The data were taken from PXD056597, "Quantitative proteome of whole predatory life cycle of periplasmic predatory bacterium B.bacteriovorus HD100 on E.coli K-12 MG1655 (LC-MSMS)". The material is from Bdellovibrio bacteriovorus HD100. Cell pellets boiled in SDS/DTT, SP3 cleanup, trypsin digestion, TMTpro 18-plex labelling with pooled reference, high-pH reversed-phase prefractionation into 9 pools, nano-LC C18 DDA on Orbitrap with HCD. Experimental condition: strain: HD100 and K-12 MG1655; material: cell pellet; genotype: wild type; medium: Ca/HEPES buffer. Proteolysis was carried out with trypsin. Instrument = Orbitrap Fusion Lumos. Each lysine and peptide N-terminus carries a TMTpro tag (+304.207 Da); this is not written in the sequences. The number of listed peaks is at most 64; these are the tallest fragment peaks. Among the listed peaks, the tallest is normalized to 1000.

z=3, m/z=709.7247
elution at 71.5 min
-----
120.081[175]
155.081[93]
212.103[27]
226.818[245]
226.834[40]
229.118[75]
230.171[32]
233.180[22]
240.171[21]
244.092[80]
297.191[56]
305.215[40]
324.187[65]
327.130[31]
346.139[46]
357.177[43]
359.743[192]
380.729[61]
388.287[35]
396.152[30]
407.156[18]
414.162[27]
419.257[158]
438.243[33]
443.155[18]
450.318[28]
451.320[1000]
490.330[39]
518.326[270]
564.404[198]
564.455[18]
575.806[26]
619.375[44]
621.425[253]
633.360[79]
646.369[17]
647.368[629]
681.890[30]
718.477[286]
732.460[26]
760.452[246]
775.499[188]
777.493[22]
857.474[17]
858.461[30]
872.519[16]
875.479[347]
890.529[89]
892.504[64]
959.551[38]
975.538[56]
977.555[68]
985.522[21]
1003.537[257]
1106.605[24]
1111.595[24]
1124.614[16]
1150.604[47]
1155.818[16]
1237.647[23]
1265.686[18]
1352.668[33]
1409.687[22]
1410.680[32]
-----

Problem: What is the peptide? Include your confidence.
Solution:
#1 NVELDQFSDGPGIK, 99%

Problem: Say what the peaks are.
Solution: 451.320 y1 +K | 564.404 y2 +I | 621.425 y3 +G | 718.477 y4 +P | 359.743 y4^2 | 775.499 y5 +G | 890.529 y6 +D | 977.555 y7 +S | 419.257 b1 +N | 518.326 b2 +V | 647.368 b3 +E | 760.452 b4 +L | 875.479 b5 +D | 1003.537 b6 +Q | 1150.604 b7 +F | 1237.647 b8 +S | 1352.668 b9 +D | 1409.687 b10 +G | 872.519 y6-H2O | 959.551 y7-H2O | 857.474 b5-H2O | 985.522 b6-H2O | 490.330 a2 | 619.375 a3 | 732.460 a4 | 975.538 a6 | 155.081 internal GP | 212.103 internal GPG | 229.118 internal VE | 244.092 internal DQ | 327.130 internal DGPG | 357.177 internal LDQ | 407.156 internal FSDG | 120.081 immonium F | 305.215 intact tag | 1410.680 b10 iso1

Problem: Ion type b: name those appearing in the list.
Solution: b1, b2, b3, b4, b5, b6, b7, b8, b9 and b10.

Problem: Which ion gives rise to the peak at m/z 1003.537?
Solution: The m/z 1003.537 peak is b6, meaning the first 6 residues (NVELDQ), charge 1+.

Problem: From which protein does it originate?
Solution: Uncharacterized protein (Bd0276, Q6MR25), residues 78 to 91.